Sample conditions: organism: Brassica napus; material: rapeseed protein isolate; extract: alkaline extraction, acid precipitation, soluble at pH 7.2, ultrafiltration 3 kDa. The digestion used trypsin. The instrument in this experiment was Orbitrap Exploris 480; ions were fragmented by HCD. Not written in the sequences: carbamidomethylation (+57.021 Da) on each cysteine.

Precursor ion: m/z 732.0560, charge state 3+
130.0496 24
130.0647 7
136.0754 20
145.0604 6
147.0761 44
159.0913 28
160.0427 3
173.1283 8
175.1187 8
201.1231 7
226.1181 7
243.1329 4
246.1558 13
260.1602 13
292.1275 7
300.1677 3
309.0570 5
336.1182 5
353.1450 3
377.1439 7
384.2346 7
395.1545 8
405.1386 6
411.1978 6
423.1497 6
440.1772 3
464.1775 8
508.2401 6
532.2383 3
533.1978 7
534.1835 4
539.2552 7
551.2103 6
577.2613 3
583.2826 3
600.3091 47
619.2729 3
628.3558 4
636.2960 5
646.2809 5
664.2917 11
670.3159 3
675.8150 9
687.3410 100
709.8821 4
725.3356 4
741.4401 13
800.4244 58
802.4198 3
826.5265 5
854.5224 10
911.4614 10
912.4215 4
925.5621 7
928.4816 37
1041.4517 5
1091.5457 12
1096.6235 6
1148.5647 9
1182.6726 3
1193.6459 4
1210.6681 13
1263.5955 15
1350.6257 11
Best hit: NLRPFLLAGNNPQGQQWLQ (50%); or NLRPFLIAGNNPQGQQWLQ (50%)
The sequence fits with Ile and with Leu.
Identified fragments (first sequence):
130.0496 24 y1-NH3
130.0647 7 none
136.0754 20 none
145.0604 6 none
147.0761 44 y1
159.0913 28 W immonium
160.0427 3 none
173.1283 8 none
175.1187 8 none
201.1231 7 none
226.1181 7 none
243.1329 4 y2-NH3
246.1558 13 none
260.1602 13 y2
292.1275 7 none
300.1677 3 none
309.0570 5 none
336.1182 5 none
353.1450 3 none
377.1439 7 none
384.2346 7 b3
395.1545 8 none
405.1386 6 none
411.1978 6 PQGQ internal
423.1497 6 none
440.1772 3 none
464.1775 8 none
508.2401 6 none
532.2383 3 none
533.1978 7 none
534.1835 4 none
539.2552 7 PQGQQ internal
551.2103 6 none
577.2613 3 none
583.2826 3 none
600.3091 47 none
619.2729 3 none
628.3558 4 b5
636.2960 5 none
646.2809 5 none
664.2917 11 none
670.3159 3 none
675.8150 9 none
687.3410 100 none
709.8821 4 b13-NH3^2
725.3356 4 PQGQQW internal
741.4401 13 b6
800.4244 58 none
802.4198 3 b15-NH3^2
826.5265 5 a7
854.5224 10 b7
911.4614 10 none
912.4215 4 none
925.5621 7 b8
928.4816 37 none
1041.4517 5 none
1091.5457 12 none
1096.6235 6 b10
1148.5647 9 none
1182.6726 3 a11
1193.6459 4 b11-NH3
1210.6681 13 b11
1263.5955 15 none
1350.6257 11 none